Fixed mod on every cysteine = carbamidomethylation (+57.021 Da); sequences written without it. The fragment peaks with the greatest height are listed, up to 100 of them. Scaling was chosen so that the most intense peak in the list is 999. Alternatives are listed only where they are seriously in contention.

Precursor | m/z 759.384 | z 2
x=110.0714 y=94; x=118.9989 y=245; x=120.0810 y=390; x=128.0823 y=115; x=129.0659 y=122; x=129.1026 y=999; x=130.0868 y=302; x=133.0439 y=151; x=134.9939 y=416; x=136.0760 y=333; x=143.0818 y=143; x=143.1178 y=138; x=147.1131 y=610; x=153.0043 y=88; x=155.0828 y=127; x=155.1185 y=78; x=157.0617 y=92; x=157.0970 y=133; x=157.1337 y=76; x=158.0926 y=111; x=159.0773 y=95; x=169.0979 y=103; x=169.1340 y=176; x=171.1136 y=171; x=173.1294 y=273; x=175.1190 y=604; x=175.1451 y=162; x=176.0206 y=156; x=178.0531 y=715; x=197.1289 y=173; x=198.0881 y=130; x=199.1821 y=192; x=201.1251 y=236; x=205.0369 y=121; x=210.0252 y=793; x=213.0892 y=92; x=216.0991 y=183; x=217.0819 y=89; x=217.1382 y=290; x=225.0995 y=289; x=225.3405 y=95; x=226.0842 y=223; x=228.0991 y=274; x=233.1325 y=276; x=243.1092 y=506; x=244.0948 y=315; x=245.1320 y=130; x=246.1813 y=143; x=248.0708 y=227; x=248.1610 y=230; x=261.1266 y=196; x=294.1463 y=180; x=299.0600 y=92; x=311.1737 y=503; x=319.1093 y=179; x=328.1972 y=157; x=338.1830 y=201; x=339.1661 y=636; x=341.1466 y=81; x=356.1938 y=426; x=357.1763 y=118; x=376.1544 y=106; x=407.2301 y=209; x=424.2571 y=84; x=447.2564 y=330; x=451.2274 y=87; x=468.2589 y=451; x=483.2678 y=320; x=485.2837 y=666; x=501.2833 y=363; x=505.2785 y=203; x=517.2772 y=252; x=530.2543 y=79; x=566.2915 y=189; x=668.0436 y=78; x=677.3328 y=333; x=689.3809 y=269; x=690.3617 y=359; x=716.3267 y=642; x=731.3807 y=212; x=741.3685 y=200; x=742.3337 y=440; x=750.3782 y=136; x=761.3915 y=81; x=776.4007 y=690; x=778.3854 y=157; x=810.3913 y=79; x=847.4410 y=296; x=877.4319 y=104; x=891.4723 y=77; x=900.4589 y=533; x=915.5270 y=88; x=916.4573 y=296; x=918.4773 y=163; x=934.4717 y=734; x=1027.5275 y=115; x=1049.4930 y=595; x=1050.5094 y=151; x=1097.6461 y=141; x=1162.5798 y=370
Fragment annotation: y1-H2O (129.1026), y1-NH3 (130.0868), imm. C(cam) (133.0439), y1 (147.1131), b2-H2O (225.0995), b2-NH3 (226.0842), b2 (243.1092), y2 (246.1813), a3 (328.1972), b3-H2O (338.1830), b3-NH3 (339.1661), b3 (356.1938), y4 (505.2785), b5-H2O (566.2915), y6 (677.3328), precursor-H2O++ (750.3782), y9-H2O (916.4573), y9 (934.4717), y10 (1049.4930), y11 (1162.5798)
Best candidate: QNLLDGSLGDCVVK - very strong, 99%
Modified residues: only the fixed ones | Molecular formula: C63H108N18O23S | Theoretical neutral mass: 1516.7555 Da | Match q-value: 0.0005 | Peptide ends: one end was not made by the enzyme | Order not fixed by the main ion series: Q1-N2, G6-L8, G9-D10, C11-V12

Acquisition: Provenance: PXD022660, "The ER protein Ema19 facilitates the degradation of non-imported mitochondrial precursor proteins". The study covers Chlamydomonas reinhardtii and Saccharomyces cerevisiae. Recorded for this sample: material: cell lysate; medium: full medium with 2% glucose; extract: GFP-Trap co-immunoprecipitation, on-bead tryptic digest. Peptides were generated by digestion with trypsin. Acquisition was done on Q Exactive HF. Note that fragments of known charge are reported as if singly charged.